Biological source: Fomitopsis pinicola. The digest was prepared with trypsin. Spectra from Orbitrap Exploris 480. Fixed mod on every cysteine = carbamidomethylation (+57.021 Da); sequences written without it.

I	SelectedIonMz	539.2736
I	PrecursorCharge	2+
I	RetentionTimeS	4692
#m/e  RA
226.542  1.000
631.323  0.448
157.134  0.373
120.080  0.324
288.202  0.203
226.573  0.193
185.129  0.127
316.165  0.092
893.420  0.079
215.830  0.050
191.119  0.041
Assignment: ALFDPMDLR [90%]
Molecular formula: C48H76N12O14S
Intensity explained: 56%
Cleavages seen: 3 of 8
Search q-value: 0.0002
Neutral mass: 1076.533 Da
Stretches of unproven order: A1-L2, F3-D4, P5-D7, L8-R9
Peaks accounted for:
120.080	imm F
157.134	a2
185.129	b2
288.202	y2
316.165	y5^2
631.323	y5
893.420	y7